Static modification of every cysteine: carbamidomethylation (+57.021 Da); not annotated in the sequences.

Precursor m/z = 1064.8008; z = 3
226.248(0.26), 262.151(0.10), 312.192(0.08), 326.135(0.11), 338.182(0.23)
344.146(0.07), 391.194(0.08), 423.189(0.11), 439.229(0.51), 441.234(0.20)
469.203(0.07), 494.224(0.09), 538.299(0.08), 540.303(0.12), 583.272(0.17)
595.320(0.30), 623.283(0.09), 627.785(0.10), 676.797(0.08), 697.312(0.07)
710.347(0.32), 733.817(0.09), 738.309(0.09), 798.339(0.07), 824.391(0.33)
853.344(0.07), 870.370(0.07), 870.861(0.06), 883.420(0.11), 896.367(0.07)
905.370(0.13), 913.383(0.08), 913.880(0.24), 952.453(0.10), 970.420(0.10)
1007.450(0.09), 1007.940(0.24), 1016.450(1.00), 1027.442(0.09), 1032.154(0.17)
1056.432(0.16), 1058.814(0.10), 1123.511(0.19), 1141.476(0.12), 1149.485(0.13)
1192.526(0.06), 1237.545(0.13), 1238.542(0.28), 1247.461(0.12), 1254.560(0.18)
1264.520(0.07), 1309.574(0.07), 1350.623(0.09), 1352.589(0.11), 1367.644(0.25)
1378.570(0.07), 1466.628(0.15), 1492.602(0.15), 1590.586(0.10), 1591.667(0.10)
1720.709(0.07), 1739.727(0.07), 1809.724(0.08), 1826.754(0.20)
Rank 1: EVDPAANDTNNLISGSENNNGNQNN[Deamidated]GVTYR
Match confidence: 0.99
Modified residues: deamidation on N25; Mass error: -5.7 ppm; Matched intensity: 39%; Backbone bonds with an ion: 17 of 29
Assigned peaks: [(338.182, "y2"), (439.229, "y3"), (538.299, "y4"), (595.320, "y5"), (710.347, "y6"), (824.391, "y7"), (952.453, "y8"), (1123.511, "y10"), (1237.545, "y11"), (344.146, "b3"), (583.272, "b6"), (697.312, "b7"), (913.383, "b9"), (1027.442, "b10"), (1141.476, "b11"), (1254.560, "b12"), (1367.644, "b13"), (326.135, "b3-H2O"), (423.189, "b4-H2O"), (494.224, "b5-H2O"), (896.367, "b9-NH3"), (1350.623, "b13-NH3"), (469.203, "int PAAND")]

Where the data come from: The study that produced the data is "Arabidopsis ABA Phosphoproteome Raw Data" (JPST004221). The analysed material came from Arabidopsis thaliana. The study tracks how the Arabidopsis phosphoproteome responds to abscisic acid over time in shoots and roots. Two-week-old wild-type Col-0 seedlings were treated with 50 µM ABA for 0, 15, 30 and 90 min, with three independent biological replicates per condition. The sample: strain: Col-0; genotype: wild type; material: root; treatment: abscisic acid (ABA); dose: 50 µM; time: 0 min; extract: phosphopeptide enrichment (HAMMOC). Digested with trypsin. Instrument: Q Exactive (fragmentation by HCD).